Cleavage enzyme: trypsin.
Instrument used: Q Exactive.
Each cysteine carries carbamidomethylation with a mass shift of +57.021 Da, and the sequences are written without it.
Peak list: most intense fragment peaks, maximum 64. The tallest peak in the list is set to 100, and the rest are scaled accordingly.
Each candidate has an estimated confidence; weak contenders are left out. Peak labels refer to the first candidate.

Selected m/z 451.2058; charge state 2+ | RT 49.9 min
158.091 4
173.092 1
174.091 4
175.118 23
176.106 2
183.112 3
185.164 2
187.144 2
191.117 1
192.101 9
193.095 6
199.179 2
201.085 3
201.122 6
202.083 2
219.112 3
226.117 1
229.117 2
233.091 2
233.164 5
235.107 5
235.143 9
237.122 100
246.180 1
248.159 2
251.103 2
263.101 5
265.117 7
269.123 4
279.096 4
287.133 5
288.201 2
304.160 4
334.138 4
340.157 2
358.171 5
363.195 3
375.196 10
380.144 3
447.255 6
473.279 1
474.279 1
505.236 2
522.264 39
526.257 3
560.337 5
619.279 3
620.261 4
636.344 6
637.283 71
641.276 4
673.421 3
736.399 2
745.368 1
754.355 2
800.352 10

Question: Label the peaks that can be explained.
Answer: 175.118 is y1 +R, 304.160 is y2 +E, 375.196 is y3 +A, 522.264 is y4 +F, 265.117 is b2 +YT, 380.144 is b3 +D, 158.091 is y1-NH3, 287.133 is y2-NH3, 358.171 is y3-NH3, 505.236 is y4-NH3, 619.279 is y5-H2O, 620.261 is y5-NH3, 237.122 is a2, 173.092 is int(AE-CO), 191.117 is int(FA-CO), 201.085 is int(AE), 219.112 is int(FA), 235.107 is int(DF-CO), 263.101 is int(DF), 334.138 is int(DFA)

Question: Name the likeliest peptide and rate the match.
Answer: YTDFAER [95%]

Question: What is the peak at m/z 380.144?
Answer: m/z: 380.144 | Ion: b3 | Description: the first 3 residues (YTD), charge 1+

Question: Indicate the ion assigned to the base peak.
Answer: For m/z 237.122, the assignment is a2: the first 2 residues (YT), charge 1+, minus CO.